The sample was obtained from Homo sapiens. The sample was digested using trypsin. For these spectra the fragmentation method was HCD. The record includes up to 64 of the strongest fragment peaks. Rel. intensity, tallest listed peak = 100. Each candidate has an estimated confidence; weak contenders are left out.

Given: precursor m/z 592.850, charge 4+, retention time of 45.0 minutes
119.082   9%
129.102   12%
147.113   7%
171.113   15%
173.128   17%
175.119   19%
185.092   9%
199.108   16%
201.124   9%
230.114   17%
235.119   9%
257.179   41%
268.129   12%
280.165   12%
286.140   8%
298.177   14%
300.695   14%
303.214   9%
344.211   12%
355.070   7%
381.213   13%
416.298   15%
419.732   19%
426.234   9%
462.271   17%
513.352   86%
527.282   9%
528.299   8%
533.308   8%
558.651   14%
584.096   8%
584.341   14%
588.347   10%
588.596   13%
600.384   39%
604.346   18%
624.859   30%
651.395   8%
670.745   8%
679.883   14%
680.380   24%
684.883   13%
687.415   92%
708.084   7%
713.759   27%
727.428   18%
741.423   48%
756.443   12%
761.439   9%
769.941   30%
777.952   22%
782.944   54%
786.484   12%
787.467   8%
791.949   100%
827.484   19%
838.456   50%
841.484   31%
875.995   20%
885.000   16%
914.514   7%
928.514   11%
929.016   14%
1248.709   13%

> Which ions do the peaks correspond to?
171.113 → GL internal
173.128 → TV-CO internal
175.119 → y1
185.092 → SP internal
201.124 → TV internal
230.114 → b2
257.179 → y4^2+
280.165 → SPL-H2O internal
298.177 → SPL internal
300.695 → y5^2+
303.214 → y2
344.211 → y6^2+
416.298 → y3
513.352 → y4
528.299 → b14^3+
588.347 → parent-H2O^4+
588.596 → parent-NH3^4+
600.384 → y5
670.745 → y18^3+
684.883 → b12^2+
687.415 → y6
713.759 → y19^3+
741.423 → b13^2+
756.443 → y20^3+
782.944 → b14-H2O^2+
786.484 → y7
791.949 → b14^2+
841.484 → b15^2+
875.995 → b16-H2O^2+
885.000 → b16^2+
928.514 → b17^2+
929.016 → b17^2+ M+1

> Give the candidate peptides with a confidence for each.
- TQEIETRLRLAGLTVSSPLKR [almost certain, 99%]

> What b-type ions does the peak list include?
b2, b12, b13, b14, b15, b16 and b17.